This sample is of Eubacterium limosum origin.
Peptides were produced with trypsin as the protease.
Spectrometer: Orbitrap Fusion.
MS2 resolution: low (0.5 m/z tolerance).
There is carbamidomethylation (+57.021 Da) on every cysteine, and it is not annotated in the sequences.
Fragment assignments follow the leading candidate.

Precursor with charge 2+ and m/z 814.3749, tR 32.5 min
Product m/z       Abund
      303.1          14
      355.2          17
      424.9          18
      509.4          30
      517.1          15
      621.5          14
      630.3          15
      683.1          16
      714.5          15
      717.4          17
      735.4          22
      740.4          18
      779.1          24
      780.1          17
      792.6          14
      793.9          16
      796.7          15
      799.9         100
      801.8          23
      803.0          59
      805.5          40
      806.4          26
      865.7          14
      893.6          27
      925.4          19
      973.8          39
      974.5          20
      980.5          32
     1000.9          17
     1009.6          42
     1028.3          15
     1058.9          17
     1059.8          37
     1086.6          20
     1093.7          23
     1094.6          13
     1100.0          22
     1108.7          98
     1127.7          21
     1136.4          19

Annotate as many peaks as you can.
y2 (303.1), y6 (806.4), y8 (980.5), y9 (1093.7), b5-H2O (630.3), b6-H2O or y5-H2O (717.4), y5 or b6 (735.4), b8 or y7 (893.6), precursor-H2O^2 (805.5), y9 M+1 (1094.6)

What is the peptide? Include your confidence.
{"EELYLSSADWMQR": "99%"}

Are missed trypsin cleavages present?
No missed sites.

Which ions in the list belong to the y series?
y2, y6, y8 and y9.

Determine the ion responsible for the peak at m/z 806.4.
The identity of the m/z 806.4 peak is y6: the last 6 residues (ADWMQR), charge 1+.